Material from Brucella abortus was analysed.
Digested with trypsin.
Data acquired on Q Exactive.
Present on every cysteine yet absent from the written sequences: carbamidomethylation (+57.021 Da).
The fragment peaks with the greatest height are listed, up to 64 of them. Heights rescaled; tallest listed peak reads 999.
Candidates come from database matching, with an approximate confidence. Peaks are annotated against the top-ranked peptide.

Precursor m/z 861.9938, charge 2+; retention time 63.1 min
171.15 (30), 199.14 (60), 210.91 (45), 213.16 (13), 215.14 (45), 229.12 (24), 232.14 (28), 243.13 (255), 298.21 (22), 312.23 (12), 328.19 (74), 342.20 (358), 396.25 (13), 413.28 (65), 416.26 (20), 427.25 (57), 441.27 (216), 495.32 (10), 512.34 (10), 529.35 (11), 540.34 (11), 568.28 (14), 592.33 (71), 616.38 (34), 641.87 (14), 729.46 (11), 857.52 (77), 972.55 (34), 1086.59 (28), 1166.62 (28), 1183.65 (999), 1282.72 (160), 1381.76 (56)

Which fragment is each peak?
y(2) 232.14
y(4) 416.26
y(5) 529.35
y(6) 616.38
y(7) 729.46
y(8) 857.52
y(9) 972.55
y(10) 1086.59
y(11) 1183.65
y(11)(2+) 592.33
y(12) 1282.72
y(12)(2+) 641.87
b(2) 243.13
b(3) 342.20
b(4) 441.27
b(5) 540.34
y(11)-17 1166.62
a(2) 215.14
a(4) 413.28
a(5) 512.34
internal VV-28 171.15
internal VV 199.14
internal EV 229.12
internal VVV 298.21
internal EVV 328.19
internal EVVV 427.25
internal PNDQL 568.28

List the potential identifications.
IEVVVPNDQLSLAIGR
Confidence: 99%

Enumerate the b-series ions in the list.
b2, b3, b4 and b5.